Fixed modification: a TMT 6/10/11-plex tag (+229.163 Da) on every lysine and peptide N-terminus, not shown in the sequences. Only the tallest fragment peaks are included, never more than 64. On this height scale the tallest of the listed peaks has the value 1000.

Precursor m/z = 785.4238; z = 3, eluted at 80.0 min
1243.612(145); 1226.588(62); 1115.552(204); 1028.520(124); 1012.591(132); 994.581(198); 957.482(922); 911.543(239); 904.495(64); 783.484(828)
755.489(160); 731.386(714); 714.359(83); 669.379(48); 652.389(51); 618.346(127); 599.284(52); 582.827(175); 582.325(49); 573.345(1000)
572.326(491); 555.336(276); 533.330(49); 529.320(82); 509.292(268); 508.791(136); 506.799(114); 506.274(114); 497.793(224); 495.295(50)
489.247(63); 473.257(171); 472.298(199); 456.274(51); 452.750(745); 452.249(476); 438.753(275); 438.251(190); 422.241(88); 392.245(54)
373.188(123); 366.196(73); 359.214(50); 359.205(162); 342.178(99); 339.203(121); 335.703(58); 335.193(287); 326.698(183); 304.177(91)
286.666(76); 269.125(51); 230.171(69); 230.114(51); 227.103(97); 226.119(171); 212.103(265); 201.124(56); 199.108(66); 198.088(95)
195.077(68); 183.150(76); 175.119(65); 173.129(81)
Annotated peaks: {"175.12": "y1", "359.21": "y3", "506.27": "y4", "731.39": "y6", "366.20": "y6 2+", "957.48": "y8", "1028.52": "y9", "1115.55": "y10", "1243.61": "y11", "359.21": "b1", "472.30": "b2", "573.35": "b3", "783.48": "b5", "911.54": "b6", "1012.59": "b7", "342.18": "y3-NH3", "489.25": "y4-NH3", "714.36": "y6-NH3", "1226.59": "y11-NH3", "555.34": "b3-H2O", "652.39": "b4-H2O", "994.58": "b7-H2O", "755.49": "a5", "173.13": "int TV-CO", "199.11": "int TP", "201.12": "int TV", "212.10": "int QT-H2O", "226.12": "int PQ", "227.10": "int PE", "230.11": "int QT", "339.20": "int PIQ", "373.19": "int PQF", "599.28": "int PEPQF", "230.17": "whole tag"}
Peptide call: ELTPIQTVQSAPEPQFPSR
Chance of being right: 99%
Other possibilities: none
Modifications: only the fixed ones | Precursor mass error: +0.6 ppm | Intensity explained: 59%

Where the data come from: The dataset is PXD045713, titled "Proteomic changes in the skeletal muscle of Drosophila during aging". Material from Drosophila melanogaster was analysed. Recorded for this sample: run type: fraction series; strain: w1118; material: thorax (skeletal muscle), male; mixed conditions: age 1 week and 8 weeks; fraction: 14. Proteins were proteolysed with trypsin. Peptides were fragmented with HCD and the spectra were recorded on Orbitrap Fusion.